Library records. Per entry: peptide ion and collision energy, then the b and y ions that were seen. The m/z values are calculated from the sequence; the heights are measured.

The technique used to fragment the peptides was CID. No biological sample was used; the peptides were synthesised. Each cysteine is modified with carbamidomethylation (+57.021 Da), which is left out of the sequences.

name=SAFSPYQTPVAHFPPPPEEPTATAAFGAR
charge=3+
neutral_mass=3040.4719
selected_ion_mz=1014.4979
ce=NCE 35
393.177 → 3 b4
450.246 → 1 y4
481.756 → 4 y10^2+
490.230 → 2 b5
521.283 → 2 y5
592.320 → 2 y6
610.799 → 1 y12^2+
643.812 → 1 b12^2+
653.293 → 4 b6
659.325 → 3 y13^2+
693.368 → 4 y7
707.852 → 16 y14^2+
717.346 → 5 b13^2+
756.378 → 22 y15^2+
764.405 → 4 y8
765.872 → 5 b14^2+
781.352 → 9 b7
804.904 → 100 y16^2+
814.399 → 8 b15^2+
862.925 → 4 b16^2+
865.453 → 9 y9
878.439 → 13 y17^2+
882.399 → 11 b8
911.452 → 3 b17^2+
946.968 → 5 y18^2+
962.505 → 27 y10
975.973 → 23 b18^2+
979.452 → 10 b9
982.487 → 14 y19^2+
1032.021 → 5 y20^2+
1040.494 → 13 b19^2+
1078.520 → 4 b10
1080.547 → 50 y21^2+
1091.548 → 8 y11
1131.071 → 29 y22^2+
1139.544 → 3 b21^2+
1149.557 → 4 b11
1175.063 → 3 b22^2+
1195.100 → 5 y23^2+
1220.591 → 6 y12
1225.587 → 2 b23^2+
1261.105 → 3 b24^2+
1276.632 → 9 y24^2+
1286.616 → 7 b12
1296.624 → 3 b25^2+
1317.643 → 15 y13
1325.158 → 80 y25^2+
1368.674 → 21 y26^2+
1370.158 → 3 b26^2+
1398.669 → 2 b27^2+
1414.696 → 16 y14
1433.685 → 32 b13
1442.209 → 2 y27^2+
1477.727 → 1 y28^2+
1511.749 → 9 y15
1530.738 → 7 b14
1608.802 → 13 y16
1627.790 → 3 b15
1755.870 → 1 y17

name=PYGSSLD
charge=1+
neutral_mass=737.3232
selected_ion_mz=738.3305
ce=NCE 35
247.129 → 9 y2
261.123 → 14 b2
318.145 → 41 b3
405.177 → 73 b4
478.214 → 27 y5
492.209 → 34 b5
605.293 → 100 b6
641.278 → 23 y6

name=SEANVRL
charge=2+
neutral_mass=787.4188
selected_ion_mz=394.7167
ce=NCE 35
132.102 → 6 y1
217.082 → 49 b2
288.119 → 28 b3
329.169 → 19 b6^2+
351.201 → 4 y6^2+
387.271 → 11 y3
501.230 → 32 b5
572.352 → 100 y5
657.331 → 19 b6

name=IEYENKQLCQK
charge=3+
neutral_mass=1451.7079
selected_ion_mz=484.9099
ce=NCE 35
243.134 → 11 b2
435.202 → 2 y3
459.745 → 3 y7^2+
524.266 → 2 y8^2+
548.286 → 2 y4
605.798 → 100 y9^2+
670.319 → 25 y10^2+

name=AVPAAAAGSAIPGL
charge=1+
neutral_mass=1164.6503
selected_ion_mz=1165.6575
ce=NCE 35
552.314 → 2 b7
609.336 → 1 b8
696.367 → 3 b9
767.405 → 13 b10
880.489 → 100 b11
977.541 → 1 b12
995.552 → 3 y12

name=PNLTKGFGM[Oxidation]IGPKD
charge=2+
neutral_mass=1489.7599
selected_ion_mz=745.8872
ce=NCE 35
212.103 → 6 b2
262.140 → 6 y2
325.187 → 24 b3
359.193 → 15 y3
408.224 → 15 b8^2+
416.214 → 26 y4
426.235 → 24 b4
481.742 → 18 b9^2+
529.298 → 18 y5
533.273 → 9 y10^2+
538.284 → 6 b10^2+
554.330 → 26 b5
566.795 → 3 b11^2+
583.797 → 15 y11^2+
611.351 → 15 b6
615.321 → 18 b12^2+
640.339 → 35 y12^2+
676.333 → 9 y6
679.368 → 97 b13^2+
697.361 → 41 y13^2+
733.355 → 41 y7
758.420 → 12 b7
815.441 → 9 b8
880.423 → 21 y8
937.445 → 100 y9
962.476 → 12 b9
1065.540 → 32 y10
1075.560 → 32 b10
1132.582 → 32 b11
1166.587 → 26 y11
1229.635 → 3 b12
1279.672 → 12 y12

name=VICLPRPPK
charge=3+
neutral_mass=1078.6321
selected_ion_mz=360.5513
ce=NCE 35
213.160 → 8 b2
354.232 → 1 y6^2+
434.247 → 100 y7^2+
490.789 → 13 y8^2+
594.372 → 6 y5

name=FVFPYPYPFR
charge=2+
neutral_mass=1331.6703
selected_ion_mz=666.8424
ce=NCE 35
247.144 → 13 b2
394.213 → 15 b3
419.240 → 4 y3
421.713 → 3 y6^2+
470.240 → 14 y7^2+
491.265 → 1 b4
543.774 → 100 y8^2+
582.303 → 1 y4
654.329 → 5 b5
679.356 → 18 y5
842.420 → 4 y6
914.445 → 3 b7
939.472 → 76 y7
1086.541 → 15 y8
1158.566 → 1 b9

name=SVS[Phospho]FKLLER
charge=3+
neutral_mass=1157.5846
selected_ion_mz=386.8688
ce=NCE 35
175.119 → 3 y1
187.108 → 17 b2
209.126 → 1 y3^2+
265.668 → 7 y4^2+
304.162 → 8 y2
315.138 → 5 b5^2+
329.716 → 3 y5^2+
354.106 → 73 b3
371.680 → 7 b6^2+
403.250 → 15 y6^2+
417.246 → 9 y3
428.222 → 2 b7^2+
486.749 → 100 y7^2+
492.744 → 1 b8^2+
501.174 → 2 b4
530.330 → 9 y4
536.284 → 4 y8^2+
629.269 → 2 b5
658.425 → 2 y5
742.354 → 1 b6

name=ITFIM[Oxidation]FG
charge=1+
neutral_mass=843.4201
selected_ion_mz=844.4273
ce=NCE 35
362.207 → 8 b3
370.143 → 32 y3
475.292 → 5 b4
483.227 → 14 y4
622.327 → 72 b5
630.296 → 20 y5
731.343 → 7 y6
769.395 → 100 b6